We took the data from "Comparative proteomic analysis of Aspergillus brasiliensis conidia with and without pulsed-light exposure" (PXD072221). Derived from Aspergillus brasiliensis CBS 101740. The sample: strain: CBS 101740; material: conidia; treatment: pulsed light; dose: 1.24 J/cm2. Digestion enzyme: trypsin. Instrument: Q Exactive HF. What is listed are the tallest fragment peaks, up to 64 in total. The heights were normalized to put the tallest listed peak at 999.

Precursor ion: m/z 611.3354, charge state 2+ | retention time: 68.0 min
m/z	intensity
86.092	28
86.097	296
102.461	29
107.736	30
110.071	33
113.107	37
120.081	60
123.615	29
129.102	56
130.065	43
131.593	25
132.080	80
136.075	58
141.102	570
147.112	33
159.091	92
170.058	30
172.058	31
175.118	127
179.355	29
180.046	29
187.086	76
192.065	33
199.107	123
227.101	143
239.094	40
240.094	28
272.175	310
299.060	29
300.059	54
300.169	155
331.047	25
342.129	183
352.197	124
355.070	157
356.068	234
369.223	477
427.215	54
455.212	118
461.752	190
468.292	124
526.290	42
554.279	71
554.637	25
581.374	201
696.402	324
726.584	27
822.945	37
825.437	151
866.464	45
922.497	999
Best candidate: IWPEDLVPPR
Confidence in the match: 99%
Other possibilities: -
Mods: none | Formula: C58H88N14O15 | Calculated mass: 1220.6554 Da | Precursor error: +0.7 ppm | Explained intensity: 61% | Cleavages seen: 7 of 9 | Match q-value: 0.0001 | Protein: Catalase (ASPBRDRAFT_130627, A0A1L9UD77) | Taxon: Aspergillus brasiliensis
Fragment annotation: 86.097 is imm(L/I), 159.091 is imm(W), 175.118 is y1+, 199.107 is int(PE-CO), 227.101 is int(PE), 300.169 is b2+, 342.129 is int(PED), 352.197 is y3-NH3+, 369.223 is y3+, 455.212 is int(PEDL), 461.752 is y8++, 468.292 is y4+, 554.279 is int(PEDLV), 581.374 is y5+, 696.402 is y6+, 825.437 is y7+, 922.497 is y8+